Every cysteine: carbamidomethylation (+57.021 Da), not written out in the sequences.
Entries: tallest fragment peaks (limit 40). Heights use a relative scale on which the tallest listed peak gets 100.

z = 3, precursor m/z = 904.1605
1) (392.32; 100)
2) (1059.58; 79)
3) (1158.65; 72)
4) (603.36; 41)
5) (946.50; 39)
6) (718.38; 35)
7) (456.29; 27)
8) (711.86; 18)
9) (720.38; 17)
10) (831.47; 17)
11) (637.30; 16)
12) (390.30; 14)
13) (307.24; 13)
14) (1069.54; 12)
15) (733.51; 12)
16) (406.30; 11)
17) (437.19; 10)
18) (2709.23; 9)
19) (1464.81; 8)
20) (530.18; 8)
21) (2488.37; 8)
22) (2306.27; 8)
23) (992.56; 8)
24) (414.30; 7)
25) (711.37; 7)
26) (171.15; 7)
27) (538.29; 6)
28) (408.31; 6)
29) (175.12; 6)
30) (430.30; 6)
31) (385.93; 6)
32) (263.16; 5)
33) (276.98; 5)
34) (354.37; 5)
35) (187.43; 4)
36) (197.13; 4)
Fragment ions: y1 = 175.12 | y4 = 456.29 | y5 = 603.36 | y6 = 718.38 | y7 = 831.47 | y8 = 946.50 | y9 = 1059.58 | y10 = 1158.65 | y18^2 = 992.56
Peptide: SPINVESLLDGLNSLVLDLDFPALR
Confidence: 90%
Mods: none
Calculated mass: 2709.4589 Da
Error: +0.3 ppm
Cleavages seen: 9 of 24
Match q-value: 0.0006
Protein: Rho-associated protein kinase 2 (ROCK2, O75116)
Protein positions: 39-63
Protein's organism: Homo sapiens
Observed mass: 2709.460 Da
Stretches of unproven order: S1-S7, L8-L15, P22-L24

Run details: Source species: Homo sapiens. Experimental condition: material: kidney glomeruli (laser-microdissected, FFPE biopsy); clinical group: control (time zero kidney transplant). Protease for the digest: trypsin. Mass spectrometer: Q Exactive.